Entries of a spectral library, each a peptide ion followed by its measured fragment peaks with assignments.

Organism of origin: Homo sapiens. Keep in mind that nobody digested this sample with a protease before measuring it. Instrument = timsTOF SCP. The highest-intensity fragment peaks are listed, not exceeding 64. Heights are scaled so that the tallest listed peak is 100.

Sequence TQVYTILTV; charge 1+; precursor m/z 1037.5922
230.1140, 32 (b2); 309.1600, 10; 312.1420, 13; 325.1920, 9;
329.1860, 59 (b3); 358.2480, 9; 378.2020, 10 (internal YTI); 380.1560, 9;
385.2070, 15; 396.2710, 16; 397.1010, 8; 408.2270, 12;
412.2360, 16; 419.1430, 15; 426.2400, 14; 427.2980, 9 (y4-H2O);
430.2190, 15; 442.2690, 11; 447.2210, 9; 449.2060, 8;
456.2320, 17; 460.2540, 18; 469.1940, 8; 476.2170, 20;
482.2580, 16; 492.2450, 31 (b4); 510.2460, 10; 515.2550, 20;
522.2320, 9; 525.3070, 36; 529.3380, 17; 538.3210, 9;
542.3050, 19; 557.3000, 27; 560.3000, 23; 565.3160, 10;
570.2910, 10; 575.2840, 100 (b5-H2O); 578.2690, 9; 589.2970, 43;
593.2910, 40 (b5); 604.2300, 8; 627.3380, 14; 659.2930, 11;
661.2700, 14; 662.3610, 19; 670.3520, 18; 676.3630, 11;
685.2210, 11; 688.3680, 71 (b6-H2O); 691.3920, 9 (y6-H2O); 694.3420, 12;
697.4000, 13; 706.3790, 24 (b6); 720.3960, 8; 761.3610, 11;
801.4480, 11 (b7-H2O); 805.4700, 9; 808.5040, 15 (y7); 819.4300, 18;
892.5100, 9; 916.5950, 9; 1020.5300, 22 (prec-NH3); 1039.5439, 20
Estimated confidence: confident

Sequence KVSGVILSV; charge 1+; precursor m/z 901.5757
281.2210, 4; 315.2010, 4 (b3); 332.1670, 6; 343.1980, 12 (internal VSGV);
357.2150, 9 (internal SGVI); 363.2050, 9; 375.2030, 6; 401.2170, 5;
427.2890, 5; 434.2390, 5; 435.2420, 7; 443.3000, 34 (a5);
449.2410, 4; 453.2790, 4 (b5-H2O); 456.2840, 18; 458.2120, 5;
460.2470, 4; 470.3000, 15; 471.2940, 62 (b5); 485.2780, 4;
499.2500, 7; 501.2560, 6; 526.2660, 8; 530.3540, 6 (y5);
540.3030, 5; 541.3690, 4; 556.3840, 41 (a6); 557.3240, 23;
566.3700, 7 (b6-H2O); 584.3110, 5; 584.3780, 100 (b6); 594.3570, 4;
597.3010, 14; 602.1640, 5; 627.3740, 4; 635.3360, 9;
641.3590, 5; 667.4190, 5; 668.3390, 20; 669.4710, 36 (a7);
672.3880, 7; 674.4230, 13; 697.4630, 91 (b7); 700.3610, 5;
725.3950, 4; 732.3930, 72; 740.4800, 5; 760.3850, 5;
766.4830, 16 (b8-H2O); 769.3960, 9; 784.4940, 39 (b8); 802.5020, 12;
807.3550, 4; 829.4430, 21; 857.5280, 5; 865.3700, 5;
873.4970, 15; 883.5600, 25 (prec-H2O); 897.5960, 6; 903.4890, 5;
905.5800, 10; 911.5200, 4; 912.5740, 6; 921.4590, 5
Estimated confidence: confident

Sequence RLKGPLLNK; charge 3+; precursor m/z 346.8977
219.6520, 8; 228.1590, 4 (b4 2+); 248.6750, 4; 261.1590, 9 (y2);
262.6880, 4; 269.2110, 4; 270.7050, 8; 284.6850, 4;
287.2200, 8; 292.6930, 6 (y5 2+); 320.1810, 4; 325.6120, 4;
335.5560, 5; 338.1510, 5; 374.2390, 20 (y3); 381.2640, 11 (b3-NH3);
387.7150, 5; 396.2660, 7 (internal LKGP); 398.2870, 37 (b3); 415.7720, 4;
427.3160, 8 (a4); 437.3000, 13 (b4-H2O); 448.2510, 6; 455.3130, 27 (b4);
458.1520, 4; 459.2420, 4; 463.2670, 4; 465.2830, 7;
478.2860, 5; 482.3490, 3; 483.3920, 4; 485.3150, 4;
487.3250, 36 (y4); 507.3290, 5; 519.3570, 4; 539.3780, 6;
550.3260, 4; 557.3430, 4; 559.3200, 5; 567.3720, 8;
570.3940, 5; 578.3160, 5; 579.4040, 4; 584.3760, 17 (y5);
604.3560, 6; 637.4590, 56 (a6); 641.3850, 5 (y6); 642.4020, 15;
651.3920, 6; 665.4420, 39 (b6); 683.4230, 5; 689.3950, 4;
691.3720, 24; 692.3600, 11; 694.1240, 19; 717.4350, 5;
750.5380, 82; 855.5120, 9; 875.5500, 20 (b8-NH3); 893.5800, 7;
897.4960, 9; 911.6080, 55; 1021.6590, 20; 1038.6840, 100 (prec)
Estimated confidence: confident

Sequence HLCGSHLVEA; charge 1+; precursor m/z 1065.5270
251.1510, 24 (b2); 264.1130, 11; 279.1250, 11; 312.1250, 12;
316.2010, 10; 325.1750, 12; 336.1480, 11; 351.1500, 19;
356.1720, 11; 374.2140, 12; 378.1740, 12; 385.1370, 14 (internal CGSH);
388.1690, 20; 394.1540, 15; 411.1910, 14 (b4); 429.2180, 11;
436.2380, 12; 464.2100, 14; 466.2750, 13; 479.2220, 11;
498.2130, 76 (b5); 502.2290, 15; 515.3190, 14; 519.3000, 13;
525.2720, 16; 568.3130, 10 (y5); 580.2710, 13; 585.2530, 12;
597.2880, 34; 598.2730, 16; 602.2400, 12; 607.2790, 40 (a6);
611.2910, 29; 618.2660, 44; 635.2740, 49 (b6); 655.3440, 20 (y6);
676.3370, 16; 694.3500, 10 (y7-H2O); 711.3740, 20; 720.3730, 43 (a7);
721.3620, 18; 729.6640, 10; 748.3630, 30 (b7); 749.3680, 100;
764.4560, 13; 769.4020, 12; 786.3830, 13; 788.4080, 13;
815.3690, 14 (y8); 819.4300, 24 (a8); 847.4330, 84 (b8); 848.4240, 18 (b8 isotope);
854.4670, 11; 907.5140, 11; 933.9790, 12; 976.4750, 25 (b9);
979.5390, 15; 1021.5170, 13; 1030.4919, 10; 1037.6890, 10;
1046.5400, 12; 1048.5040, 14 (prec-NH3); 1048.6180, 32; 1067.5120, 12
Estimated confidence: confident

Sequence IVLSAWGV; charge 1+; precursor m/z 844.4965
272.1720, 8; 326.2460, 25 (b3); 343.2410, 10; 344.1650, 16;
345.1570, 48 (internal SAW); 353.2210, 100; 357.2510, 18; 361.1890, 39 (y3);
367.2390, 29; 368.2580, 12; 371.2310, 28 (internal VLSA); 385.2550, 14;
395.2640, 10 (b4-H2O); 396.2700, 15; 399.2370, 9; 402.1760, 12 (internal SAWG);
413.2780, 46 (b4); 430.2430, 15; 432.2200, 10 (y4); 438.3070, 21;
440.2300, 12; 456.3220, 21 (a5); 458.2400, 43 (internal LSAW); 466.3040, 96 (b5-H2O);
474.2070, 21; 483.2170, 10; 484.3160, 60 (b5); 514.3090, 7;
515.2650, 27; 519.2560, 37 (y5); 525.3330, 11; 529.3120, 8;
539.2940, 15; 541.3290, 8; 545.2230, 10; 554.3180, 12;
557.3090, 55; 571.3310, 14; 586.3390, 8; 594.3650, 8;
599.2330, 7; 607.3710, 12; 614.3290, 14 (y6-H2O); 617.3690, 9;
625.3740, 24; 632.3450, 62 (y6); 640.4100, 8; 642.3940, 58 (a6);
643.2970, 10; 652.3800, 20 (b6-H2O); 667.3440, 10; 670.3930, 41 (b6);
672.3900, 8; 682.3920, 10; 687.2170, 8; 709.4030, 29 (b7-H2O);
727.4140, 72 (b7); 785.4180, 7; 800.4220, 10; 808.4270, 11;
826.4870, 15 (prec-H2O); 827.2730, 10; 827.4840, 29; 846.4150, 28
Estimated confidence: confident